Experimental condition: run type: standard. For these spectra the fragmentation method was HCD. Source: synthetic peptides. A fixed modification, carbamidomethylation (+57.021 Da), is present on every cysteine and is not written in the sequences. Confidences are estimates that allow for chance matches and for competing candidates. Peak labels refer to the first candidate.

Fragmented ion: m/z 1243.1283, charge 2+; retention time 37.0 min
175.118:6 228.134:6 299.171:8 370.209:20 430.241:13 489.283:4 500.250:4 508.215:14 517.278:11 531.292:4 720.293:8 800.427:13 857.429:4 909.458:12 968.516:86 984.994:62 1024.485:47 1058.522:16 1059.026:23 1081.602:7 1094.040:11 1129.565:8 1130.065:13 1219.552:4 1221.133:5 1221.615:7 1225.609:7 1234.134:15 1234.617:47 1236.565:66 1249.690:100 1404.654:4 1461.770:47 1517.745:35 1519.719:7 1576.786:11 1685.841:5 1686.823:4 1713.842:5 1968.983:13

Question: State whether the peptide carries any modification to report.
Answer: No, there is none to report.

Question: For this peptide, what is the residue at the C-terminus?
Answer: Residue: arginine (R).

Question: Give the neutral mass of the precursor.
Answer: The calculation (m/z − 1.00728) × 2 returns 2484.242 Da.

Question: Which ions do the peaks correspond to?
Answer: [(175.118, "y1"), (228.134, "b2"), (299.171, "b3"), (370.209, "b4"), (430.241, "y4"), (489.283, "a5"), (500.250, "b5-17"), (508.215, "int(PASHD)"), (517.278, "b5"), (531.292, "y5"), (800.427, "y8"), (857.429, "y17^2"), (909.458, "b9"), (968.516, "y10"), (984.994, "y20^2"), (1024.485, "b10"), (1058.522, "y21^2"), (1059.026, "y21^2 M+1"), (1081.602, "y11"), (1094.040, "y22^2"), (1129.565, "y23^2"), (1130.065, "y23^2 M+1"), (1219.552, "b12-17"), (1234.134, "p-18^2"), (1234.617, "p-17^2"), (1236.565, "b12"), (1249.690, "y13"), (1404.654, "b14"), (1461.770, "y15"), (1517.745, "b15"), (1576.786, "y16"), (1685.841, "b17"), (1713.842, "y17"), (1968.983, "y20")]

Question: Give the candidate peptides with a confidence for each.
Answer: NLAAFPASHDPDPAIPAPTATPSAR (confident, 99%)

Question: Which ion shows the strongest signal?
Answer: Peak at m/z 1249.690, assigned y13: the last 13 residues (PAIPAPTATPSAR), charge 1+.

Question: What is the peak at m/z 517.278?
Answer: m/z 517.278, ion b5, the first 5 residues (NLAAF), charge 1+.